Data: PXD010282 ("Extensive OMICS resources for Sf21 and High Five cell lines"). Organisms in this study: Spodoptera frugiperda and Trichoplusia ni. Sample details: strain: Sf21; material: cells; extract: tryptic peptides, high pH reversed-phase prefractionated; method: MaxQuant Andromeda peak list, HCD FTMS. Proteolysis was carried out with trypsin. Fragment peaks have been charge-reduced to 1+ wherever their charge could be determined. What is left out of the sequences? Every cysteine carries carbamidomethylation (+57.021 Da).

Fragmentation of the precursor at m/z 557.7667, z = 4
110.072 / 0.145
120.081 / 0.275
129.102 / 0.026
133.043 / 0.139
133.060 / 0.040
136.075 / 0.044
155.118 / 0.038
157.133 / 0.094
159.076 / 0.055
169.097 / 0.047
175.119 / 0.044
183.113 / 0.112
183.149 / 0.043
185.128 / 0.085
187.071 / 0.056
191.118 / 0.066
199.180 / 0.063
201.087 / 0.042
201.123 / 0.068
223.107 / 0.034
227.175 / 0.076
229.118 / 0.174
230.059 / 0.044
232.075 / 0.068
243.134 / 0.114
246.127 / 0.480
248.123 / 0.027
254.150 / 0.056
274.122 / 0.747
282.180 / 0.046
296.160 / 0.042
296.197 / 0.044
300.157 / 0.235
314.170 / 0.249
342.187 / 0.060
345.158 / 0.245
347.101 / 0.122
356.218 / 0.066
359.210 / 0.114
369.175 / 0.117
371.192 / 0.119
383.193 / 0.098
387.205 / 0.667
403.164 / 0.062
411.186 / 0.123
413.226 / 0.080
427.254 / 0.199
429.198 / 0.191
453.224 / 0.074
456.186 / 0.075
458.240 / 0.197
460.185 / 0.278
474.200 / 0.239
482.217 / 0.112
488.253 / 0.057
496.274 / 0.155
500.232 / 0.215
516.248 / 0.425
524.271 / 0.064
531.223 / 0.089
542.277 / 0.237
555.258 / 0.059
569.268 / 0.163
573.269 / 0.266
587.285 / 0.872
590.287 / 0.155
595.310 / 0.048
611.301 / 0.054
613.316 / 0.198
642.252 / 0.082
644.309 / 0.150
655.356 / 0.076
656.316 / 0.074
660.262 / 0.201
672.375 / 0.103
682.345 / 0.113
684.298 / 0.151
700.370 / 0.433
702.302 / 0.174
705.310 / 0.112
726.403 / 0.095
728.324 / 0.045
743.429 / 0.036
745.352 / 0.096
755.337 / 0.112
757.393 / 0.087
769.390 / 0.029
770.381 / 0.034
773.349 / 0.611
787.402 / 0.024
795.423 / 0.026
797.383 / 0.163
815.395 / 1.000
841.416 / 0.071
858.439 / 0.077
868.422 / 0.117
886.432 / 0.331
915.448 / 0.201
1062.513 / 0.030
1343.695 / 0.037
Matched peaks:
y1 +R 175.119
y3 +MF 453.224
y4 +H 590.287
y5 +D 705.310
y7 +PI 915.448
y8 +F 1062.513
y11 +PAL 1343.695
b2 +LD 229.118
y4-17 573.269
y13-18(2+) 797.383
a2 201.123
immonium H 110.072
immonium F 120.081
immonium C(cam) 133.043
Best hit: LDCDLMHPALFPIDHMFR
Assignment confidence: high
Modified residues: only the fixed ones
Molecular formula: C100H150N26O26S3
Mass error: +0.0 ppm